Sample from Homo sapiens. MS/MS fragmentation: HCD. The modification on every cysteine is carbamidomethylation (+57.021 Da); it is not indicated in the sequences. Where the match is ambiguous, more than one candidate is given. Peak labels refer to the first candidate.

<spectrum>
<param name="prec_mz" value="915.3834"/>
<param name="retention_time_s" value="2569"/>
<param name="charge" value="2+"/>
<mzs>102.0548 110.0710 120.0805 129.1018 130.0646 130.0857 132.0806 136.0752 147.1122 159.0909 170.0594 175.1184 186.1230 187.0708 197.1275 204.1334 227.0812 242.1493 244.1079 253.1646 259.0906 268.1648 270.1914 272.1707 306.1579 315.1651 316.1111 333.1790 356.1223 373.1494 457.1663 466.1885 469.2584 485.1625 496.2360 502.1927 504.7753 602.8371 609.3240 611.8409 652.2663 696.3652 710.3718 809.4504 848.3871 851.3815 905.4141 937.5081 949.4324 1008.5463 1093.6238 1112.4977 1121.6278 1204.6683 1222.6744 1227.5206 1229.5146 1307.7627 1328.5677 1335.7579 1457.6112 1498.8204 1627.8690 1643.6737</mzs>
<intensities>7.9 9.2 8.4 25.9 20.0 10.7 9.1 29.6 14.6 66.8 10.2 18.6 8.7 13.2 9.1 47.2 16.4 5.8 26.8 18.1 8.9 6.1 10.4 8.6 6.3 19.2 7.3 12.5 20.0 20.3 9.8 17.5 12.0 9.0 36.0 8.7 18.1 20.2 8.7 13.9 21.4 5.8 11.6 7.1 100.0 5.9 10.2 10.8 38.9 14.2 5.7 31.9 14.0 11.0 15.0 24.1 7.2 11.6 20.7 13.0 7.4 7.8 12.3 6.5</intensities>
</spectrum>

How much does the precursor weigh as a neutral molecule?
M = (m/z − 1.00728) × 2 = 1828.752 Da.

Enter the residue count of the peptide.
Residues: 14.

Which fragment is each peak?
848.3871 [y6], 159.0909 [imm. W], 949.4324 [y7], 1112.4977 [y8], 136.0752 [imm. Y], 244.1079 [b2], 1227.5206 [y9], 652.2663 [y4], 1328.5677 [y10], 373.1494 [b3], 175.1184 [y1], 466.1885 [y3], 187.0708 [GE internal], 197.1275 [PV internal], 259.0906 [EE internal], 502.1927 [b4], 102.0548 [imm. E], 1457.6112 [y11], 316.1111 [GEE internal], 1643.6737 [y13], 306.1579 [y2]

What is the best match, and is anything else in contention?
WGEETDYTPVWCMR 99%

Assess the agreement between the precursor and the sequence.
Theory gives m/z 915.3847; the error is then -1.4 ppm.

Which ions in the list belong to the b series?
b2, b3 and b4.

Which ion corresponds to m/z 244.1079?
m/z: 244.1079 | Ion: b2 | Description: the first 2 residues (WG), charge 1+

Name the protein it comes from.
Uroporphyrinogen decarboxylase (UROD, P06132), residues 24 to 37.